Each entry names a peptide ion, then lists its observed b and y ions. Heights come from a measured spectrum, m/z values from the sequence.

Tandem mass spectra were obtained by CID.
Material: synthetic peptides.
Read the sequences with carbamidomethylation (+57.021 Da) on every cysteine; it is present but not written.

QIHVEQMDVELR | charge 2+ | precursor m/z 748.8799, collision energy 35
242.150: 7 b2, 288.203: 521 y2, 368.193: 2 b6(2+), 379.209: 62 b3, 381.694: 1 y6(2+),
417.246: 324 y3, 478.277: 91 b4, 491.227: 8 b8(2+), 510.245: 9 y8(2+), 516.314: 775 y4,
607.320: 64 b5, 628.309: 1000 y10(2+), 631.341: 253 y5, 684.851: 85 y11(2+), 735.378: 20 b6,
762.381: 127 y6, 866.419: 81 b7, 890.440: 228 y7, 981.446: 275 b8, 1019.483: 600 y8,
1080.514: 201 b9, 1118.551: 311 y9, 1209.557: 284 b10, 1255.610: 220 y10, 1322.641: 172 b11,
1368.694: 2 y11

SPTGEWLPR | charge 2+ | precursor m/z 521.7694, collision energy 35
175.119: 67 y1, 185.092: 128 b2, 272.172: 715 y2, 286.140: 76 b3, 286.171: 76 y4(2+),
343.161: 45 b4, 350.692: 11 y5(2+), 379.203: 9 y6(2+), 385.256: 437 y3, 429.727: 357 y7(2+),
472.204: 332 b5, 478.253: 627 y8(2+), 571.335: 1000 y4, 658.283: 141 b6, 700.378: 259 y5,
757.399: 719 y6, 771.367: 336 b7, 858.447: 555 y7, 868.420: 60 b8, 955.500: 29 y8

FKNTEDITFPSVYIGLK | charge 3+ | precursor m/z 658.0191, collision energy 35
246.134: 1 b4(2+), 260.197: 5 y2, 276.171: 20 b2, 297.186: 2 y5(2+), 317.218: 24 y3,
368.169: 4 b6(2+), 390.214: 4 b3, 390.237: 4 y7(2+), 424.711: 20 b7(2+), 430.302: 68 y4,
438.763: 938 y8(2+), 475.235: 88 b8(2+), 491.261: 8 b4, 512.297: 231 y9(2+), 548.769: 310 b9(2+),
562.821: 51 y10(2+), 593.366: 90 y5, 597.295: 25 b10(2+), 619.363: 19 y11(2+), 620.304: 33 b5,
676.877: 8 y12(2+), 690.346: 35 b12(2+), 692.434: 45 y6, 735.331: 40 b6, 741.398: 4 y13(2+),
771.877: 25 b13(2+), 779.466: 109 y7, 828.419: 24 b14(2+), 848.415: 112 b7, 856.930: 22 b15(2+),
876.519: 1000 y8, 913.472: 40 b16(2+), 949.463: 202 b8, 1023.587: 99 y9, 1096.531: 316 b9,
1124.635: 37 y10, 1237.719: 1 y11, 1352.746: 1 y12, 1379.684: 2 b12, 1542.747: 1 b13

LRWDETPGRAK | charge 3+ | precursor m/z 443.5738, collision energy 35
135.600: 1 b2(2+), 147.113: 42 y1, 216.140: 5 y4(2+), 218.150: 8 y2, 264.666: 763 y5(2+),
270.192: 44 b2, 286.153: 19 b4(2+), 315.190: 387 y6(2+), 350.674: 92 b5(2+), 374.251: 9 y3,
379.711: 183 y7(2+), 401.198: 396 b6(2+), 431.272: 201 y4, 437.225: 45 y8(2+), 449.725: 1 b7(2+),
456.272: 16 b3, 528.325: 1000 y5, 530.265: 53 y9(2+), 556.286: 26 b9(2+), 571.299: 240 b4,
591.804: 70 b10(2+), 608.315: 10 y10(2+), 629.373: 31 y6, 700.341: 358 b5, 758.416: 23 y7,
801.389: 222 b6

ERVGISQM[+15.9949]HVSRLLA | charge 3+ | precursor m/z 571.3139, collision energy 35
193.113: 6 b3(2+), 203.139: 15 y2, 278.166: 3 b5(2+), 280.182: 6 y5(2+), 286.151: 48 b2,
316.223: 5 y3, 321.682: 13 b6(2+), 385.219: 38 b3, 385.711: 38 b7(2+), 398.245: 295 y7(2+),
442.241: 47 b4, 459.229: 57 b8(2+), 471.763: 74 y8(2+), 472.324: 184 y4, 527.759: 334 b9(2+),
535.792: 441 y9(2+), 555.325: 206 b5, 559.356: 1000 y5, 577.293: 156 b10(2+), 579.308: 50 y10(2+),
620.809: 53 b11(2+), 635.850: 28 y11(2+), 642.357: 97 b6, 658.425: 667 y6, 664.361: 69 y12(2+),
698.859: 87 b12(2+), 713.895: 69 y13(2+), 755.401: 229 b13(2+), 770.416: 249 b7, 791.946: 12 y14(2+),
795.484: 405 y7, 811.943: 101 b14(2+), 917.451: 159 b8, 942.519: 39 y8, 1054.510: 18 b9,
1070.578: 3 y9, 1153.578: 1 b10, 1157.609: 2 y10, 1240.610: 1 b11

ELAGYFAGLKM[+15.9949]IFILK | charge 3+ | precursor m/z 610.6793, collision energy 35
187.144: 1 y3(2+), 243.134: 27 b2, 260.197: 6 y2, 314.171: 5 b3, 317.220: 2 y5(2+),
371.193: 3 b4, 373.281: 9 y3, 390.738: 6 y6(2+), 454.786: 31 y7(2+), 511.328: 23 y8(2+),
520.349: 25 y4, 534.256: 10 b5, 539.838: 51 y9(2+), 575.357: 128 y10(2+), 599.302: 33 b11(2+),
633.433: 19 y5, 648.891: 1000 y11(2+), 655.844: 7 b12(2+), 681.324: 7 b6, 729.378: 16 b13(2+),
730.423: 315 y12(2+), 752.361: 10 b7, 758.933: 489 y13(2+), 780.469: 35 y6, 794.452: 344 y14(2+),
809.383: 4 b8, 842.463: 8 b15(2+), 850.994: 9 y15(2+), 908.564: 1 y7, 922.467: 3 b9,
1021.648: 1 y8, 1050.562: 1 b10, 1078.669: 1 y9, 1197.597: 1 b11

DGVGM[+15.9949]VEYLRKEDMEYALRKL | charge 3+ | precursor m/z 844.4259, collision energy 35
260.197: 38 y2, 265.195: 13 y4(2+), 272.124: 61 b3, 329.146: 33 b4, 382.245: 57 y6(2+),
416.298: 81 y3, 446.766: 60 y7(2+), 476.181: 82 b5, 512.286: 157 y8(2+), 529.382: 214 y4,
575.249: 145 b6, 600.419: 291 y5, 632.821: 71 b11(2+), 634.321: 93 y10(2+), 697.343: 252 b12(2+),
698.369: 389 y11(2+), 704.292: 101 b7, 754.856: 886 b13(2+), 763.482: 752 y6, 776.419: 344 y12(2+),
820.376: 250 b14(2+), 832.961: 346 y13(2+), 867.355: 102 b8, 884.898: 100 b15(2+), 892.525: 320 y7,
966.429: 164 b16(2+), 979.014: 1000 y15(2+), 980.439: 244 b9, 1001.948: 70 b17(2+), 1023.566: 739 y8,
1028.548: 672 y16(2+), 1058.490: 144 b18(2+), 1102.066: 220 y17(2+), 1130.577: 909 y18(2+), 1136.541: 432 b10,
1138.593: 240 y9, 1200.588: 193 b20(2+), 1208.622: 11 y20(2+), 1264.635: 37 b11, 1267.635: 100 y10,
1395.730: 48 y11, 1508.705: 31 b13, 1551.831: 6 y12